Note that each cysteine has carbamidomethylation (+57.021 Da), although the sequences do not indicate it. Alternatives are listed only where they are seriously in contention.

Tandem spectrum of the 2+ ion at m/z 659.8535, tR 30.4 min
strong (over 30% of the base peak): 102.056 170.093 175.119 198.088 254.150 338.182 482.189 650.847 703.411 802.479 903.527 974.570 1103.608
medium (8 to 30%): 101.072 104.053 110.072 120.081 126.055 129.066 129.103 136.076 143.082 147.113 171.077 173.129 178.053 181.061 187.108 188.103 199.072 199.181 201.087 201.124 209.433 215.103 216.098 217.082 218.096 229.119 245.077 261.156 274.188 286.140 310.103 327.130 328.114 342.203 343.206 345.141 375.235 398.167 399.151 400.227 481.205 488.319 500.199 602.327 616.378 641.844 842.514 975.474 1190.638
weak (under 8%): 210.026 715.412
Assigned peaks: 703.411 (y6); 903.527 (y8); 802.479 (y7); 175.119 (y1); 650.847 (parent-H2O^2); 198.088 (b2-H2O); 1103.608 (y10); 974.570 (y9); 102.056 (immonium E); 173.129 (internal-TV-CO); 101.072 (a1); 328.114 (b3-NH3); 216.098 (b2); 327.130 (b3-H2O); 199.072 (b2-NH3); 375.235 (y3); 201.124 (internal-TV); 488.319 (y4); 616.378 (y5); 398.167 (b4-H2O); 345.141 (b3); 399.151 (b4-NH3); 188.103 (a2); 500.199 (b5-NH3); 201.087 (internal-EA); 1190.638 (y11); 343.206 (y6-H2O^2); 187.108 (internal-VS); 217.082 (internal-SE); 274.188 (y2)
Top candidate: QSEATVSQLTVR 99%
Error: +2.7 ppm
Cleavages seen: 11 of 11
Residues the ladder does not order: none

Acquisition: Biological source: Macrostomum lignano. Recorded for this sample: strain: DV1; material: tail tissue; extract: deglycosylated. The sample was digested using trypsin. Instrument: Q Exactive, HCD.